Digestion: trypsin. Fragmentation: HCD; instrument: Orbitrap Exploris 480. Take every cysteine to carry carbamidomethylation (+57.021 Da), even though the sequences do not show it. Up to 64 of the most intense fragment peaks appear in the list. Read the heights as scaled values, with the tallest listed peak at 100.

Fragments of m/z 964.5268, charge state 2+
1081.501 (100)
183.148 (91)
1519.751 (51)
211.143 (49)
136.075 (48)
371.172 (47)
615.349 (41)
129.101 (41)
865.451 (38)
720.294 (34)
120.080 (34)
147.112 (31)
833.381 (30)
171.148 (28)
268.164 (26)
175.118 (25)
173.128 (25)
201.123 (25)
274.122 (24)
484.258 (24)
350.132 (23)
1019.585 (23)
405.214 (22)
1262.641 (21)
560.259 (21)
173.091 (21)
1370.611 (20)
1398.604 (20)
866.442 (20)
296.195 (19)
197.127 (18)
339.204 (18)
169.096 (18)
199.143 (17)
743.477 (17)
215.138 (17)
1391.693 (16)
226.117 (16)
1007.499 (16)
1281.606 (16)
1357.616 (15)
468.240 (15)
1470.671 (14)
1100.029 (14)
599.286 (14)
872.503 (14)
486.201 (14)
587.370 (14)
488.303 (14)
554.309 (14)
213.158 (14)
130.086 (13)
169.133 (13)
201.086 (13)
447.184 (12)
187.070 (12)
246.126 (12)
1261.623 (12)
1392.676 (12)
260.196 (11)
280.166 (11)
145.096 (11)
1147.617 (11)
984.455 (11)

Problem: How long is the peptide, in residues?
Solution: Length: 18 residues.

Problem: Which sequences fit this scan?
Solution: VVPIGAEDQFEGVVDLIK 99%

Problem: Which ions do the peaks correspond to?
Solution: 1519.75 = y14; 129.10 = y1-H2O; 865.45 = y16²⁺; 120.08 = imm. F; 147.11 = y1; 171.15 = a2; 268.16 = int. PIG; 1019.59 = y9; 1262.64 = y11; 296.20 = b3; 199.14 = b2; 1391.69 = y12; 468.24 = int. PIGAE; 872.50 = y8; 587.37 = y5; 488.30 = y4; 130.09 = y1-NH3; 260.20 = y2; 1147.62 = y10

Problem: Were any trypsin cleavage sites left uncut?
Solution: No missed cleavages.

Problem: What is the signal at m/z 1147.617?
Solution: The peak at m/z 1147.617 belongs to y10, i.e. the last 10 residues (QFEGVVDLIK), charge 1+.

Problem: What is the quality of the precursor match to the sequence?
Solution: Theoretical m/z = 964.5224, thus error = +4.6 ppm.

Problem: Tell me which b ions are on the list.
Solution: b2 and b3.